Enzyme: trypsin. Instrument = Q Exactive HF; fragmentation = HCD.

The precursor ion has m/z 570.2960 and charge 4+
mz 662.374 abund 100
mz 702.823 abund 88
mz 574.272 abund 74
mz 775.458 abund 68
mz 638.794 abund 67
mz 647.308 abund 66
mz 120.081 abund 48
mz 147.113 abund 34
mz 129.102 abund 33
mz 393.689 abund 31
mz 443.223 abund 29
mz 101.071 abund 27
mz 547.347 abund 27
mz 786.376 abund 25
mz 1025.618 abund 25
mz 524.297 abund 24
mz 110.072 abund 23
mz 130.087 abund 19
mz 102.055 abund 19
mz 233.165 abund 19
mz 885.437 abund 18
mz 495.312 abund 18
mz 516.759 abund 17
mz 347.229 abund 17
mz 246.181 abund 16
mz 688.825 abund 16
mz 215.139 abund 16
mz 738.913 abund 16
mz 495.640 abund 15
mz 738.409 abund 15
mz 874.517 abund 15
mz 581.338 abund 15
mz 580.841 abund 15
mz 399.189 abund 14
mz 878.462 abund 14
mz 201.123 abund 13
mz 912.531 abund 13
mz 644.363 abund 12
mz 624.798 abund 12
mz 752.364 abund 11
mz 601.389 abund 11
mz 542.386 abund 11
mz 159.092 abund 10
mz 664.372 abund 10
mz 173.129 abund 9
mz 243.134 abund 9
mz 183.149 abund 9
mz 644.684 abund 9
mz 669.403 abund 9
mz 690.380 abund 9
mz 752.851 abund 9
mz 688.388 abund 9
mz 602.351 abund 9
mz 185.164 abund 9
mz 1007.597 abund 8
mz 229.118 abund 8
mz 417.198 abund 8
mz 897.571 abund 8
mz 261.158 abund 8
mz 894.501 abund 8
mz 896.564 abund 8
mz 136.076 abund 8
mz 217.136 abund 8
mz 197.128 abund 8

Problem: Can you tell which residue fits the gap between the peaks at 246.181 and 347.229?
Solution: Observed difference: 101.048. Matching residue: threonine (T). Residue mass: 101.048.

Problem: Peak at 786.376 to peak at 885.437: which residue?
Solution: The two peaks differ by 99.061; this matches valine (V), residue mass 99.068.

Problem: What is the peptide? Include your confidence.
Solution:
- MRFVDHVFDEQVIDSLTVK: 0.99

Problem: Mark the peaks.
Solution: 101.07 [imm. Q], 102.06 [imm. E], 110.07 [imm. H], 120.08 [imm. F], 129.10 [y1-H2O], 130.09 [y1-NH3], 147.11 [y1], 173.13 [int(SL-CO)], 197.13 [int(LT-H2O)], 201.12 [int(SL)], 215.14 [int(LT)], 229.12 [int(ID)], 246.18 [y2], 347.23 [y3], 393.69 [b6++], 417.20 [int(DSLT)], 443.22 [b7++], 516.76 [b8++], 547.35 [y5], 574.27 [b9++], 638.79 [b10++], 644.36 [y6-H2O], 662.37 [y6], 702.82 [b11++], 752.36 [b12++], 775.46 [y7], 786.38 [b6], 874.52 [y8], 885.44 [b7]

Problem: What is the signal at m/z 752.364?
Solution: Identity of m/z 752.364: b12++ - the first 12 residues (MRFVDHVFDEQV), charge 2+.

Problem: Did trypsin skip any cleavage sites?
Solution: 1, after R2.